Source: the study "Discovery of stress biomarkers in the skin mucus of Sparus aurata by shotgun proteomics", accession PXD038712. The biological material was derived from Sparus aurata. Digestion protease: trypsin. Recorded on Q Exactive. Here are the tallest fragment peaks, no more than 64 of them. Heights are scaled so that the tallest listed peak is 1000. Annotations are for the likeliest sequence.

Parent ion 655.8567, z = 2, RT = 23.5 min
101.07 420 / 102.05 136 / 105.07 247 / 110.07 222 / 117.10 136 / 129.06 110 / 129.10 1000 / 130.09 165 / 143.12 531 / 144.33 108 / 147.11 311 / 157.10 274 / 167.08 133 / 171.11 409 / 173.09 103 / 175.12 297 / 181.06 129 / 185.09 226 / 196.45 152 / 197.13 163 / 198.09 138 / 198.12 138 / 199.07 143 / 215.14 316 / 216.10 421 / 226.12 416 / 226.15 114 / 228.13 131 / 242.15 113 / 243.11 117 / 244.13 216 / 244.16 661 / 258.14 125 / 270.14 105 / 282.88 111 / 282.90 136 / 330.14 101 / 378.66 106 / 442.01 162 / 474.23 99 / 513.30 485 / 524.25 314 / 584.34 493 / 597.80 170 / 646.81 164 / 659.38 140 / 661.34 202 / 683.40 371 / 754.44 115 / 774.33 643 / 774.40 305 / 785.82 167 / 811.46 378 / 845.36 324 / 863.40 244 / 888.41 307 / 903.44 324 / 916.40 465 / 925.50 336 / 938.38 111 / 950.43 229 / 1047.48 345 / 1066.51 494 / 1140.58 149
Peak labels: 147.11 is y1, 244.16 is y2, 513.30 is y5, 584.34 is y6, 683.40 is y7, 754.44 is y8, 811.46 is y9, 925.50 is y10, 1140.58 is y12, 171.11 is b2, 258.14 is b3, 129.10 is y1-H2O, 130.09 is y1-NH3, 226.15 is y2-H2O, 143.12 is a2, 228.13 is int(GAV), 242.15 is int(AVA), 243.11 is int(NGA), 270.14 is int(PAT), 330.14 is int(SQN), 101.07 is Q immonium
Plausible peptides:
1. AVSQNGAVAPATPK, 99%
Chemical formula: C56H95N17O19; Error: -0.1 ppm; Explained intensity: 40%; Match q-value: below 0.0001; Measured neutral mass: 1309.699 Da
Likely co-fragmented peptide: RAEAGSSDAAPSSDGSLDAAK, 3+, precursor 654.97. Ions: 661.34 is y7, 774.33 is b8, 845.36 is b9, 863.40 is y9, 916.40 is b10, 950.43 is y10, 1047.48 is y11